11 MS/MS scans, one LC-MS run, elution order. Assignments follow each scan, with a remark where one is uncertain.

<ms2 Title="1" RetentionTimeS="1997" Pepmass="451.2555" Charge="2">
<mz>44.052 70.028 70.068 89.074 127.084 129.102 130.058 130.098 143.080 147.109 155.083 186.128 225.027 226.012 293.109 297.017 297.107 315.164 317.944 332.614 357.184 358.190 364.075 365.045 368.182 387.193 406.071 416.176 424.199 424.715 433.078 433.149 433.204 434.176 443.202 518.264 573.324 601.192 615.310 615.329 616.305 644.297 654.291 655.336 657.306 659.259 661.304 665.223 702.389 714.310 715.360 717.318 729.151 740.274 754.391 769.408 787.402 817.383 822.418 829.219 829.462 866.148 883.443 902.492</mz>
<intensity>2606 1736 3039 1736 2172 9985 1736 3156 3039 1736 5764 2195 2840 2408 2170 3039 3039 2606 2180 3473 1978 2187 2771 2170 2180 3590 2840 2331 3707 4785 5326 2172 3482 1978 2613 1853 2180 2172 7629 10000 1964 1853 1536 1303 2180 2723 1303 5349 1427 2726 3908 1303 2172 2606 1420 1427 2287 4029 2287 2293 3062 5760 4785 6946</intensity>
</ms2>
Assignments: no ion series assigned
Best candidate: unknown

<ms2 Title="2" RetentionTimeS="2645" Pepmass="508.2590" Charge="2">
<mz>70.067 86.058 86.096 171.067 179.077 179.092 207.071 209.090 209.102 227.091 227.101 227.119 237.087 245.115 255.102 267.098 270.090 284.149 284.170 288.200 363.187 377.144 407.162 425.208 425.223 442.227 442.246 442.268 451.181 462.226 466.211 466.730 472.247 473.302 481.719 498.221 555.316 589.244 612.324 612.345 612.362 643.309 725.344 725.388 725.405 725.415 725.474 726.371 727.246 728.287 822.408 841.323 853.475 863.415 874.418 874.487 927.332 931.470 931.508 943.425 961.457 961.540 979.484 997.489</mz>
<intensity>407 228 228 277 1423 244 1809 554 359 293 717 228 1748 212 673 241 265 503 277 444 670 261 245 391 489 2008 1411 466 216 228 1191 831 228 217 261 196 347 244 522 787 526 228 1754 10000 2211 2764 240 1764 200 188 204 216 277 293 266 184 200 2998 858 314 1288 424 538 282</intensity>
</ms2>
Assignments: no ion series assigned
Best candidate: none found

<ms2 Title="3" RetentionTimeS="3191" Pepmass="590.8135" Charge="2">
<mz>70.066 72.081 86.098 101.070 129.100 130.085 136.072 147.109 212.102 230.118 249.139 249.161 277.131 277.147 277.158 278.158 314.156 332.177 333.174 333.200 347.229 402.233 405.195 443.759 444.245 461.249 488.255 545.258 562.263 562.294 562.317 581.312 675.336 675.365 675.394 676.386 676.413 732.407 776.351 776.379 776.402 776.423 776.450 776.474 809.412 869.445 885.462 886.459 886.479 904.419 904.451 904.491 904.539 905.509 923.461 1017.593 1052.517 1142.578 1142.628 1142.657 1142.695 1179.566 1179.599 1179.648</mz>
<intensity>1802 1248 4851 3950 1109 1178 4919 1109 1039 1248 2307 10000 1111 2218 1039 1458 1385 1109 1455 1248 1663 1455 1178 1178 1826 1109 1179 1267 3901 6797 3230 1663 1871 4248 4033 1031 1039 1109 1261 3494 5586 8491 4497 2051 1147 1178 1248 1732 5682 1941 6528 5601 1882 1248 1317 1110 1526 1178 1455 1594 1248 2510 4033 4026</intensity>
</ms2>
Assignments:
86.098,immonium L/I
101.070,immonium Q
136.072,a1+
249.161,a2+
277.158,b2+
333.200,y3+
443.759,y8-H2O++
444.245,y8-NH3++
461.249,y4+
488.255,b4-H2O+
545.258,y5-NH3+
562.294,y5+
675.365,y6+
776.423,y7+
886.479,y8-H2O+
904.491,y8+
905.509,y8+ 13C
1017.593,y9+
Best candidate: YLQTLTQTGR
Probability: 0.98
Molecular formula: C51H85N15O17; Monoisotopic mass: 1179.6248 Da; Backbone bonds with an ion: 7 of 9

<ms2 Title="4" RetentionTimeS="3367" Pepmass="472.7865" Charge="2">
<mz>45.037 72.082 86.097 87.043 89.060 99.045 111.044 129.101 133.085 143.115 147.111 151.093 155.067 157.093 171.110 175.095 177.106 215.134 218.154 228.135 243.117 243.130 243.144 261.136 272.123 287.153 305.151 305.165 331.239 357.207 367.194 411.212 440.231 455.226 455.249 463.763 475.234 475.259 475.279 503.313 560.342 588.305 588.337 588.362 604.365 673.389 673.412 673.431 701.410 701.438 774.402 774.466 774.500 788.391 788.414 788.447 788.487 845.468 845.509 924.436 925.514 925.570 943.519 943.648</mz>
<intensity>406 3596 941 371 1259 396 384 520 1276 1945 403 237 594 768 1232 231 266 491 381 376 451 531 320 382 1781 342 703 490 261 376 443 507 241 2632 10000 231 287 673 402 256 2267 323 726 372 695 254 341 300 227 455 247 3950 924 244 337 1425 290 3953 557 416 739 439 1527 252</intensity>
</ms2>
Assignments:
72.082,immonium V
86.097,immonium L/I
129.101,y1-H2O+
143.115,a2+
147.111,y1+
171.110,b2+
218.154,y2+
228.135,b3+
357.207,internal-SVVA
503.313,y5+
604.365,y6+
774.466,y8+
Best candidate: AVGLTSVVAK
Probability: 0.90
Molecular formula: C42H77N11O13; Monoisotopic mass: 943.5702 Da; Backbone bonds with an ion: 6 of 9; Protein's organism: Limosilactobacillus reuteri

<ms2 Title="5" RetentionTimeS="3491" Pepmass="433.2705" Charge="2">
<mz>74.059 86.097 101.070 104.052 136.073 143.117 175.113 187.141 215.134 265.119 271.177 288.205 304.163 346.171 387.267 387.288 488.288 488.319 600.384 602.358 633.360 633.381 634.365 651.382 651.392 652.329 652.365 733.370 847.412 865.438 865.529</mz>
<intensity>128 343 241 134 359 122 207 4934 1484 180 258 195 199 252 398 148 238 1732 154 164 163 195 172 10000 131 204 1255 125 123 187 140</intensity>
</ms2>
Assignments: no ion series assigned
Best candidate: no reliable match

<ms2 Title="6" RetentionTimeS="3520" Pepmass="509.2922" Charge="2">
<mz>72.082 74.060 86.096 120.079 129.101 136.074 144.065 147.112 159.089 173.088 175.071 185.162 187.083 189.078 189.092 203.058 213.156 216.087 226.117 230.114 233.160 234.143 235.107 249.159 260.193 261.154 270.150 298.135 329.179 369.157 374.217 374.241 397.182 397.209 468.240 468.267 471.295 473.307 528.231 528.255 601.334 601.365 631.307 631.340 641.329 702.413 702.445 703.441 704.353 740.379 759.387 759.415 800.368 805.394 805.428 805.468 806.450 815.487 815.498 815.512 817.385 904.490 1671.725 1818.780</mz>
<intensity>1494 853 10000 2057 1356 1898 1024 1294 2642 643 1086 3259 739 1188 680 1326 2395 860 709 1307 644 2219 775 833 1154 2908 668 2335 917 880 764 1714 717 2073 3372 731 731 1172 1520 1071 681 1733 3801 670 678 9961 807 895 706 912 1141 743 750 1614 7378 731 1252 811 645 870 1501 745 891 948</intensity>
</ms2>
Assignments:
72.082,immonium V
74.060,immonium T
86.096,immonium L/I
129.101,y1-H2O+
147.112,y1+
185.162,a2+
213.156,b2+
260.193,y2+
704.353,y6+
740.379,b7-H2O+
805.428,y7+
904.490,y8+
Best candidate: IVTTDLDLK
Probability: 0.85
Molecular formula: C45H80N10O16; Monoisotopic mass: 1016.5754 Da; Backbone bonds with an ion: 5 of 8; Protein's organism: Limosilactobacillus reuteri
Looks chimeric with: DSITQVLNK (2+, m/z 509.27): y2+ 261.154, y3+ 374.241, y4+ 473.307, y5+ 601.365, y6+ 702.413, y7+ 815.487

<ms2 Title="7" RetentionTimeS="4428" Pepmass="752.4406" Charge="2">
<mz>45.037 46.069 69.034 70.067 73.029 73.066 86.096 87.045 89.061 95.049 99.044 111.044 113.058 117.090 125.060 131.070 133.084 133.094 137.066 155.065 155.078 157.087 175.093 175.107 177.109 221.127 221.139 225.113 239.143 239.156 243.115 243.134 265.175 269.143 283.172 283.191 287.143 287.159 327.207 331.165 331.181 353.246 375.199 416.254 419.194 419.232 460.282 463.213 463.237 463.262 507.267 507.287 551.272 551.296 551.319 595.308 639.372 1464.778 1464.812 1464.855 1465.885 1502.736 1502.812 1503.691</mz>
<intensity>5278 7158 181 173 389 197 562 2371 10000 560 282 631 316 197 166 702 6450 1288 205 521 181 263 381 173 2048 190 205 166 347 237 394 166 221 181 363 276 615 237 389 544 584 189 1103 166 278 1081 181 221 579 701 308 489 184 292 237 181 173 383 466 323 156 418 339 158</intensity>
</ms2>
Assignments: no ion series assigned
Best candidate: no peptide assigned

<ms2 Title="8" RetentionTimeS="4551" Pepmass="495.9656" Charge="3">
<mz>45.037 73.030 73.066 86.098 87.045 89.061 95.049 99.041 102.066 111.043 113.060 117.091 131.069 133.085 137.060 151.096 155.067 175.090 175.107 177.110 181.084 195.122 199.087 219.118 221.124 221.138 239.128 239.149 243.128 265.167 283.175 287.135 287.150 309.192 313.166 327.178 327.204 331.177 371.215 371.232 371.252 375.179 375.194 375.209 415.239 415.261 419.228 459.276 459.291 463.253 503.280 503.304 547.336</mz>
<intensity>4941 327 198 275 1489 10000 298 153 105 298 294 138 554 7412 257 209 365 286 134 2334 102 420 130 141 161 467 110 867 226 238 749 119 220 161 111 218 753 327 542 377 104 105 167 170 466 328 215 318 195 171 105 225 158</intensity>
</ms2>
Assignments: no ion series assigned
Best candidate: not identified

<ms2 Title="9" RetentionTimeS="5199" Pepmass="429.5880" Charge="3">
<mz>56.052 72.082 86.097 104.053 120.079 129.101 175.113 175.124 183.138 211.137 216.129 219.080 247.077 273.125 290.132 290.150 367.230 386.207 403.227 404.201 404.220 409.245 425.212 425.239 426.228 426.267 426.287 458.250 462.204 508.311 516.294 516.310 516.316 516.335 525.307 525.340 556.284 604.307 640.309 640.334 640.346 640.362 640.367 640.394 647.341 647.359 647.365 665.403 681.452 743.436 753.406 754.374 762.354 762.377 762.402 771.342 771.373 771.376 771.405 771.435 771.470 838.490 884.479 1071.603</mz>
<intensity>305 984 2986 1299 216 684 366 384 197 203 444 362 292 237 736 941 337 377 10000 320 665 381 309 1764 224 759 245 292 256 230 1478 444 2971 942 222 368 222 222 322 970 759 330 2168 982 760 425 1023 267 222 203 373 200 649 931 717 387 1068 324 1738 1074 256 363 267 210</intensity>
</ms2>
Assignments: no ion series assigned
Best candidate: none found

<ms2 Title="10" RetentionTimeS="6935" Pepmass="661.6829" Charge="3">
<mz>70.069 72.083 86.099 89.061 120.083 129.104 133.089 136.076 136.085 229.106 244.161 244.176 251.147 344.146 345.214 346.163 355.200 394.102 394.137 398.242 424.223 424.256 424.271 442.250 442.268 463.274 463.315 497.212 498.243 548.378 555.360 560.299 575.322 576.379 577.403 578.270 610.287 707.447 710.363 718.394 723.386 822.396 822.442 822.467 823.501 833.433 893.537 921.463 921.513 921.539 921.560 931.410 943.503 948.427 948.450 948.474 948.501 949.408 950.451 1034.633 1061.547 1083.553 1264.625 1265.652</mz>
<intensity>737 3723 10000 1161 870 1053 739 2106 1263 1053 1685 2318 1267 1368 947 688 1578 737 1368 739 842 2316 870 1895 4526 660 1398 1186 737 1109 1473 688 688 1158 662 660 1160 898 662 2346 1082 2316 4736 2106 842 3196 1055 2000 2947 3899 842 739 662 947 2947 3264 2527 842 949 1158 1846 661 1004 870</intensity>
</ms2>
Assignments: no ion series assigned
Best candidate: unknown

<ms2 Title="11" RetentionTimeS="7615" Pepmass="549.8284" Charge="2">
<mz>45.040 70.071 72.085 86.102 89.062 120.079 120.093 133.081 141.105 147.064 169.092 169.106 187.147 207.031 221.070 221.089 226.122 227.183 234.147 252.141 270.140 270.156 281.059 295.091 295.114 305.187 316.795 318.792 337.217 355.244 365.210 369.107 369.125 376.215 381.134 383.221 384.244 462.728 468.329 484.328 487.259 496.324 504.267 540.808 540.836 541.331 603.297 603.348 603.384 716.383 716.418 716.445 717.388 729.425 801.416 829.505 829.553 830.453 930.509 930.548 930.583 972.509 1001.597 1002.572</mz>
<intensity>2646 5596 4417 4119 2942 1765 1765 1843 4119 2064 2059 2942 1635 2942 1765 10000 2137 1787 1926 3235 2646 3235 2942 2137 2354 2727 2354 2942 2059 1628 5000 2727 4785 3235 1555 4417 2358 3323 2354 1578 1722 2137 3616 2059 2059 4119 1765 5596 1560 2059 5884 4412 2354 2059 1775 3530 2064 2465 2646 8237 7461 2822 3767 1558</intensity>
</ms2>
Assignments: no ion series assigned
Best candidate: not identified

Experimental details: The sample: organism: Lactobacillus reuteri; strain: ATCC 23272; material: cell pellet; time: 60 h growth; medium: MRS broth, anaerobic. Digested with trypsin. Acquisition was done on TripleTOF 5600.